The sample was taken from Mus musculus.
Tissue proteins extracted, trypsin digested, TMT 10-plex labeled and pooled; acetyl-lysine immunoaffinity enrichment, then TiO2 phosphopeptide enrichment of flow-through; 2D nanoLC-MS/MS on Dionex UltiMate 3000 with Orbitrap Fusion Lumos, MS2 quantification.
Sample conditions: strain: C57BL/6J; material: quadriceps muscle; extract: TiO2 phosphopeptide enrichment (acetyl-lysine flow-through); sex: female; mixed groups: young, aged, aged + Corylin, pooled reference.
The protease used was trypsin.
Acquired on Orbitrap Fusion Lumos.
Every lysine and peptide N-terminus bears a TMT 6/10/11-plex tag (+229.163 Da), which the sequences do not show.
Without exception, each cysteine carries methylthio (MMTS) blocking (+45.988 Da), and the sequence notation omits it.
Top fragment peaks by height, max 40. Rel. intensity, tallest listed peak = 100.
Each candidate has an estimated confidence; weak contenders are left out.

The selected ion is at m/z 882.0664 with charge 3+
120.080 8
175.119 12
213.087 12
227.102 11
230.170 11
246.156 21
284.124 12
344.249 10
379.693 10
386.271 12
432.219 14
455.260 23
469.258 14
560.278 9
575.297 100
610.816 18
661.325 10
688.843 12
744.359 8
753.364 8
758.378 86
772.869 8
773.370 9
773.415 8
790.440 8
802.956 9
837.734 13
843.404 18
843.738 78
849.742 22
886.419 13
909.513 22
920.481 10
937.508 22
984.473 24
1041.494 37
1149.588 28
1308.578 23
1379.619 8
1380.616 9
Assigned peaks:
y1+ 175.119
y2+ 246.156
y4+ 432.219
y5+ 560.278
y6+ 661.325
y7+ 758.378
y7++ 379.693
y9+ 984.473
y10+ 1041.494
b1+ 386.271
b5+ 790.440
b6+ 937.508
b6++ 469.258
b8+ 1149.588
b8++ 575.297
b9++ 610.816
b5-NH3+ 773.415
b6-NH3+ 920.481
b11-H3PO4++ 688.843
b12-H3PO4++ 753.364
a6+ 909.513
internal-PD 213.087
internal-PE 227.102
internal-PDA 284.124
Imm-F 120.080
cleaved tag 230.170
Candidates:
* RPYSGFPDASS(+79.97)EGPEPTQGEAR (prob. 60%)
* RPYSGFPDAS(+79.97)SEGPEPTQGEAR (prob. 35%)
Protein match: Caveolae-associated protein 1 (Cavin1, O54724); Location: 11-32; Organism: Mus musculus; Precursor neutral mass: 2643.177 Da